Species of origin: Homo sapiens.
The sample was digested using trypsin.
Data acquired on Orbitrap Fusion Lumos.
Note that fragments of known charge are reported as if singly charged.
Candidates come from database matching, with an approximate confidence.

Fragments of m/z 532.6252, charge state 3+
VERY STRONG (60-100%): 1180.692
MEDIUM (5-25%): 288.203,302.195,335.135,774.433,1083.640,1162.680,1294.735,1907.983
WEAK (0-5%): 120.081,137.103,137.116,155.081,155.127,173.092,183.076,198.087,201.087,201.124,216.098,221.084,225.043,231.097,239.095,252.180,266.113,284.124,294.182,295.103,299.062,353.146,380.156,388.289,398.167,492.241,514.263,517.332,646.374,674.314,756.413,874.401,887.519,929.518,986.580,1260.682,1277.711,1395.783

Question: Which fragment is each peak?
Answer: 155.127 is y1 +K[+8.0142]; 252.180 is y2 +P; 388.289 is y3 +K[+8.0142]; 517.332 is y4 +E; 646.374 is y5 +E; 774.433 is y6 +Q; 887.519 is y7 +I; 986.580 is y8 +V; 1083.640 is y9 +P; 1180.692 is y10 +P; 1294.735 is y11 +N; 1395.783 is y12 +T; 201.087 is b2 +EA; 137.116 is y1-H2O; 1162.680 is y10-H2O; 1277.711 is y11-NH3; 183.076 is b2-H2O; 284.124 is b3-H2O; 398.167 is b4-H2O; 173.092 is a2; 198.087 is int(TN-H2O); 216.098 is int(TN); 294.182 is int(PPV)

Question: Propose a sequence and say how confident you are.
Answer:
1. EATNPPVIQEEK[+8.0142]PK[+8.0142] - almost certain, 99%

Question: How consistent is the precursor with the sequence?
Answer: Since the calculated m/z is 532.6252, the error works out to 0.0 ppm.

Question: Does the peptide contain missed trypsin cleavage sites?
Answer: None.

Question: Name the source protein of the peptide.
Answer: Protein disulfide-isomerase A3 (PDIA3, P30101), residues 483 to 496.